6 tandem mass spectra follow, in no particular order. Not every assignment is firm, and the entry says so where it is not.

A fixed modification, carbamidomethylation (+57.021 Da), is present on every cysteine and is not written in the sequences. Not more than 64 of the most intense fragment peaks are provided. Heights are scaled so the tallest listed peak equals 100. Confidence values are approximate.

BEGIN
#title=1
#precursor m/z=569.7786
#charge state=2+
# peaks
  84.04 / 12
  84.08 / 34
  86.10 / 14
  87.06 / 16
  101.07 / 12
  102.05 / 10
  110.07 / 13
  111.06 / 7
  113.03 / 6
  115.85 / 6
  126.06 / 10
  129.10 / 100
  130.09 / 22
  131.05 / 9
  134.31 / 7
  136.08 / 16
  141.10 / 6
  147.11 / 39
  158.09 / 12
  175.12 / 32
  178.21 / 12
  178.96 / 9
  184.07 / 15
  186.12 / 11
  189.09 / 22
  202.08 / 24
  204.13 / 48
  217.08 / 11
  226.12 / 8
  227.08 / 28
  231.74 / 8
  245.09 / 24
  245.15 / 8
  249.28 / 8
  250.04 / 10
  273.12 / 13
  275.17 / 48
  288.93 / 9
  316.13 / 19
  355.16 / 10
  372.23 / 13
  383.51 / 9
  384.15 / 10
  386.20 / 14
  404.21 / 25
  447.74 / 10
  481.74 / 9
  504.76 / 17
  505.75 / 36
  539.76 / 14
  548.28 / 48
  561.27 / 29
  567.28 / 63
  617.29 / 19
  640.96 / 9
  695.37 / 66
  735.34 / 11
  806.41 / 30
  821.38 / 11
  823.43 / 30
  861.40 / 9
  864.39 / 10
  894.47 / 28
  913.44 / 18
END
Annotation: 84.04 immonium E-H2O | 84.08 immonium K-NH3 | 101.07 immonium Q | 102.05 a1 | 129.10 y1-H2O | 130.09 y1-NH3 | 136.08 immonium Y | 147.11 y1 | 186.12 y2-H2O | 204.13 y2 | 217.08 a2 | 275.17 y3 | 386.20 y4-H2O | 404.21 y4 | 447.74 y8++ | 561.27 p-NH3++ | 567.28 y5 | 695.37 y6 | 806.41 y7-NH3 | 823.43 y7 | 894.47 y8
Proposed peptide: [+42.0106]-SN[+0.9840]AQKYEAGK, 80%; [+42.0106]-SNAQKYEAGK with an M+1 precursor, 10%

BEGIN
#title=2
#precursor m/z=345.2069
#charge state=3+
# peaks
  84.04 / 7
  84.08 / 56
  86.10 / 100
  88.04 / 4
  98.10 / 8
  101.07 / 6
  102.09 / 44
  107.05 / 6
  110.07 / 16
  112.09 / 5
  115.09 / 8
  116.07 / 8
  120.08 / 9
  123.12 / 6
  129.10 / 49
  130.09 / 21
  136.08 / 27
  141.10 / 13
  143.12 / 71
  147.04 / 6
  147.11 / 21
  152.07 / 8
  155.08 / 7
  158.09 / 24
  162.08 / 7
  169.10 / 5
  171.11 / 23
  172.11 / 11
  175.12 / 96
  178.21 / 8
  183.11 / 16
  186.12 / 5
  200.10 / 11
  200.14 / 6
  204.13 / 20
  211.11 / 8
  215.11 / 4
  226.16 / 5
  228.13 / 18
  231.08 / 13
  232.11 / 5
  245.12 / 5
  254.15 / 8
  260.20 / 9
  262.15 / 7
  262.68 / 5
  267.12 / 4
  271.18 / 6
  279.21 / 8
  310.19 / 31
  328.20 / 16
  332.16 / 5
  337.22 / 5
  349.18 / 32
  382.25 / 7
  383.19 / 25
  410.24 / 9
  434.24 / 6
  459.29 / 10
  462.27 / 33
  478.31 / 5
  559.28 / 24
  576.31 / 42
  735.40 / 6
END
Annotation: -
Proposed peptide: not identified

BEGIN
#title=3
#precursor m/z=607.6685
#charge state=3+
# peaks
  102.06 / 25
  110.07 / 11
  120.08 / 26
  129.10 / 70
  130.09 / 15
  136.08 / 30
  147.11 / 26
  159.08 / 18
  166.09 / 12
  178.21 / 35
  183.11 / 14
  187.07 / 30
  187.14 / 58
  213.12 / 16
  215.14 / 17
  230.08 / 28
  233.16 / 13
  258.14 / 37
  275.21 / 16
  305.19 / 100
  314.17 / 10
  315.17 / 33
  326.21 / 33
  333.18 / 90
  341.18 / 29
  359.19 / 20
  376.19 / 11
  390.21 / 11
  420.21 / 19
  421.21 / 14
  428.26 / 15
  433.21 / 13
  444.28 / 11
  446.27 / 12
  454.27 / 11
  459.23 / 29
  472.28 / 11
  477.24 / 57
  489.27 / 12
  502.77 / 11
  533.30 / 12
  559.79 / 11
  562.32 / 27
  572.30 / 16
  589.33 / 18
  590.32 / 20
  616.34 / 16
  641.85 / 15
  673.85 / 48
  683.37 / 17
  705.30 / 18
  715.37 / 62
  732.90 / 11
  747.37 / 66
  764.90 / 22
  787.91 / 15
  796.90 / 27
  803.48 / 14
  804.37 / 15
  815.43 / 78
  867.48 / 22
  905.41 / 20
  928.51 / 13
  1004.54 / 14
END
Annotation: 102.06 a1 | 129.10 y1-H2O | 130.09 y1-NH3 | 136.08 immonium Y | 147.11 y1 | 258.14 b2 | 341.18 b3-H2O | 359.19 b3 | 421.21 int(SGLY) | 444.28 a4 | 454.27 b4-H2O | 472.28 b4 | 572.30 y5-NH3 | 589.33 y5 | 616.34 b6 | 815.43 y7 | 928.51 y8
Proposed peptide: [+42.0106]-SKTISGLYIPENAKEK with an M+1 precursor, 98%

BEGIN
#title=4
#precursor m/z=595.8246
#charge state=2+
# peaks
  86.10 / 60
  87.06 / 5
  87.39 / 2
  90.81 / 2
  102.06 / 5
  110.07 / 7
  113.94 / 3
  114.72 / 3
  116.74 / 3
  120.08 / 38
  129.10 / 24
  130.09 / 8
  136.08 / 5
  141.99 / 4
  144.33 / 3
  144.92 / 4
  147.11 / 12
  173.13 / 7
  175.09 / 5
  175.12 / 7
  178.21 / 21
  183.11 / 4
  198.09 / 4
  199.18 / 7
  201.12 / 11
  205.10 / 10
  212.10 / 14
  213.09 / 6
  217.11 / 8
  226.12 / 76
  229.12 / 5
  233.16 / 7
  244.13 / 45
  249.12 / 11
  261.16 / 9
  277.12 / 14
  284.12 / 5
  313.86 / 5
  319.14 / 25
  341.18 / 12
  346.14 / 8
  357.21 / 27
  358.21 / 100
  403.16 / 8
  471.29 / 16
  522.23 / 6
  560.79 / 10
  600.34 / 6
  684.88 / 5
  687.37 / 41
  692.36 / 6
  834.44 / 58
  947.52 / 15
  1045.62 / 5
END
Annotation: 86.10 immonium L/I | 87.06 immonium N | 102.06 a1 | 120.08 immonium F | 129.10 y1-H2O | 130.09 y1-NH3 | 147.11 y1 | 212.10 int(PN) | 244.13 y2-NH3 | 261.16 y2 | 341.18 y3-NH3 | 358.21 y3 | 471.29 y4 | 600.34 y5 | 687.37 y6 | 834.44 y7 | 947.52 y8
Proposed peptide: [+42.0106]-SLLFSELPNK with an M+1 precursor, 90%

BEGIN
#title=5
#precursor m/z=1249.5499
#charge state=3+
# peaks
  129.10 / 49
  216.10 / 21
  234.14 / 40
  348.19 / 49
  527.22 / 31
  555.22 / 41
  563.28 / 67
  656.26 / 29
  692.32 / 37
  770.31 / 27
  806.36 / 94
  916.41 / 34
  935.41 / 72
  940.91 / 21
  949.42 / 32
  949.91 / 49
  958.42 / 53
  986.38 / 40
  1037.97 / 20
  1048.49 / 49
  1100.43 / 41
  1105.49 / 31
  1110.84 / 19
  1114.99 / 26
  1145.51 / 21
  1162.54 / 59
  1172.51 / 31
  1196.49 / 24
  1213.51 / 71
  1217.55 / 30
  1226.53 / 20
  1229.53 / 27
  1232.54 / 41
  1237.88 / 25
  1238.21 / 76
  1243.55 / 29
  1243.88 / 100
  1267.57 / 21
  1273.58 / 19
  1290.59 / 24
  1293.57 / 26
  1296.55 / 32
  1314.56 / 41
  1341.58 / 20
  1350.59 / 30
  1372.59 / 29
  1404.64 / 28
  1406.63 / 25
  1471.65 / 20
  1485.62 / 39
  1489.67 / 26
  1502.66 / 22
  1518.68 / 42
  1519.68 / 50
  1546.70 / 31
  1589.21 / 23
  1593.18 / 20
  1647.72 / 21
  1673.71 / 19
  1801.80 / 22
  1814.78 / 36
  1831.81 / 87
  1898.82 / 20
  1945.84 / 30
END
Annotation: 129.10 y1-H2O | 216.10 b2 | 234.14 y2 | 348.19 y3 | 527.22 a5 | 555.22 b5 | 563.28 y5 | 656.26 b6 | 692.32 y6 | 770.31 b7 | 806.36 y7 | 916.41 y16++ | 935.41 y8 | 949.42 b18-H2O++ | 949.91 b18-NH3++ | 958.42 b18++ | 986.38 b9 | 1048.49 y9 | 1100.43 b10 | 1114.99 b21++ | 1145.51 y10-NH3 | 1162.54 y10 | 1196.49 b11-NH3 | 1213.51 b11 | 1243.55 p-H2O+++ | 1243.88 p-NH3+++ | 1267.57 y23++ | 1273.58 y11-NH3 | 1290.59 y11 | 1296.55 b12-H2O | 1314.56 b12 | 1341.58 b25-NH3++ | 1404.64 y12 | 1406.63 b26++ | 1485.62 b14 | 1518.68 y13 | 1519.68 y13 iso1 | 1647.72 y14 | 1673.71 b16 | 1801.80 b17 | 1814.78 y16-NH3 | 1831.81 y16 | 1898.82 b18-NH3 | 1945.84 y17
Proposed peptide: NTSN[+0.9840]HTNSENLTGNSTKNPSENNQNLENESQNSK, 85%; N[+0.9840]TSNHTNSENLTGNSTKNPSENNQNLENESQNSK, 10%

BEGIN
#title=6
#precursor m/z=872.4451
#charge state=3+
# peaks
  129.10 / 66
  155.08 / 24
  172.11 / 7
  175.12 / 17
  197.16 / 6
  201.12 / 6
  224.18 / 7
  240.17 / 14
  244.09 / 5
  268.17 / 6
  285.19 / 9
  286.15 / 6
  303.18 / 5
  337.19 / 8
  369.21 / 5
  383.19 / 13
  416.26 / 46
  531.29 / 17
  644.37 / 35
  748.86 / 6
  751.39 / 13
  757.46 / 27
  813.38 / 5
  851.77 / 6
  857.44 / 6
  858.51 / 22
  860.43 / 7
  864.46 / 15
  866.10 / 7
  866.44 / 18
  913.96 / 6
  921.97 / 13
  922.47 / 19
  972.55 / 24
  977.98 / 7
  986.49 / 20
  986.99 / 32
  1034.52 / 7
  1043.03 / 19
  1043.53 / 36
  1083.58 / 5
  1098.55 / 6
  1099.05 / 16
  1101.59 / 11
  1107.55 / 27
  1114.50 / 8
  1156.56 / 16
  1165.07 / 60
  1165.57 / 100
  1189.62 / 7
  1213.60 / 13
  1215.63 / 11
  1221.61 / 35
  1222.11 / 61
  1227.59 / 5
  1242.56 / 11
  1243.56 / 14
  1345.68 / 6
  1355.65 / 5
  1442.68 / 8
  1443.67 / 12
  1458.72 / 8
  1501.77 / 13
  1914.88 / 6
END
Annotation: -
Proposed peptide: unidentified

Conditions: organism=Borreliella burgdorferi.